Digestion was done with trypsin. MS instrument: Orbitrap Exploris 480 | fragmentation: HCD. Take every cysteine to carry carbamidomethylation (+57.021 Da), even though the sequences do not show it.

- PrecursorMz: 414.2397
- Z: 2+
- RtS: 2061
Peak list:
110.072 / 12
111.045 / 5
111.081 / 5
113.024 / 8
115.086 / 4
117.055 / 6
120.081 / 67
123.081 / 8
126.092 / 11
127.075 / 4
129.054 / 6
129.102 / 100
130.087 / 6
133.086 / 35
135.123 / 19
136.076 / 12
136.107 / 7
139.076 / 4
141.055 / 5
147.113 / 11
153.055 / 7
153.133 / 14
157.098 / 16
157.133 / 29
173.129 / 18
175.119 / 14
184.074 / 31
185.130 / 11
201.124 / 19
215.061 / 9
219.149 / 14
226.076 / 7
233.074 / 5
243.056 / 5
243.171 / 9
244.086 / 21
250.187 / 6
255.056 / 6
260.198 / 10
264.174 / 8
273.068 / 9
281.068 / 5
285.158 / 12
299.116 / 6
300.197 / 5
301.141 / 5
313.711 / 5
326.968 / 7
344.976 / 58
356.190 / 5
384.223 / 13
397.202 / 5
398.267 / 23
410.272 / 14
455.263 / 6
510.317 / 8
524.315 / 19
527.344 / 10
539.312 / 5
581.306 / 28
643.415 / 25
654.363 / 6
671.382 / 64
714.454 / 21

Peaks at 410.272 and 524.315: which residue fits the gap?
Gap of 114.043 observed, consistent with residue mass 114.043 for asparagine (N).

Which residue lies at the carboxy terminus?
K (lysine).

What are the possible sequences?
GVFNSGLK[+6.0201] (confidence 0.99)

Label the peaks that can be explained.
- a_2, 129.102
- imm(F), 120.081
- y_6, 671.382
- y_1-H2O, 135.123
- y_5, 524.315
- b_2, 157.098
- y_1, 153.133
- y_4, 410.272
- y_1-NH3, 136.107
- y_6-NH3, 654.363

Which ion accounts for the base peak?
m/z 129.102 = a_2; the first 2 residues (GV), charge 1+, minus CO.

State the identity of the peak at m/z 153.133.
Peak at m/z 153.133, assigned y_1: the last residue (K), charge 1+.

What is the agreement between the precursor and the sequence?
Theory gives m/z 414.2395; the error is then +0.5 ppm.

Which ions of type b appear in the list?
b2.